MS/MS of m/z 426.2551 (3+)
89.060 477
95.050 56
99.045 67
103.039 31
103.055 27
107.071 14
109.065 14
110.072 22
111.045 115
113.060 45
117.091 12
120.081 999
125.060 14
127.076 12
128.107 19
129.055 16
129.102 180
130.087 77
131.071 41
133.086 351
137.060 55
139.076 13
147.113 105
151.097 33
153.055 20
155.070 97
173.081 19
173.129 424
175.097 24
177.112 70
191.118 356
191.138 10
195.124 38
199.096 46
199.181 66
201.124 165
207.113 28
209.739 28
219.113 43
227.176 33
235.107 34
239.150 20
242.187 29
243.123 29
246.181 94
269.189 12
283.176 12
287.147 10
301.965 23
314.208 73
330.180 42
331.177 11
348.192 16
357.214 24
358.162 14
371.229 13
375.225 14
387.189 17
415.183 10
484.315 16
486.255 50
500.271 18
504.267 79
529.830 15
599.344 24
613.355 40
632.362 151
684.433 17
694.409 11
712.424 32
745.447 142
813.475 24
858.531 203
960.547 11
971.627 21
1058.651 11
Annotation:
y1 +K: 147.113
y2 +V: 246.181
y3 +E: 375.225
y4 +E: 504.267
y5 +K: 632.362
y6 +L: 745.447
y7 +L: 858.531
y9 +SI: 1058.651
y9++: 529.830
b2 +AF: 219.113
y1-H2O: 129.102
y1-NH3: 130.087
y3-H2O: 357.214
y4-H2O: 486.255
a2: 191.118
int(SI-CO): 173.129
int(IL-CO): 199.181
int(SI): 201.124
int(FS-CO): 207.113
int(IL): 227.176
int(FS): 235.107
int(LK): 242.187
int(SIL): 314.208
int(FSI-H2O): 330.180
int(FSI): 348.192
int(EEV): 358.162
int(LKE): 371.229
int(KEE): 387.189
int(LLKE): 484.315
int(LKEE): 500.271
Imm-F: 120.081
Best hit: AFSILLKEEVK, 0.99
Modified residues: none
Calculated monoisotopic mass: 1275.7438 Da
Precursor mass error: -0.3 ppm
Share of listed intensity explained: 63%
Bond coverage: 8 of 10
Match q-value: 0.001
Neutral mass: 1275.743 Da
Order not fixed by the main ion series: A1-F2, S3-I4

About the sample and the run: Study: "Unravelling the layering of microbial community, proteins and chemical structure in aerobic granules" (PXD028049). The sample: organism: microbial community (aerobic granular sludge); extract: cation exchange resin layer extraction, protein. Protein cleavage by trypsin. The mass spectrometer was Q Exactive HF.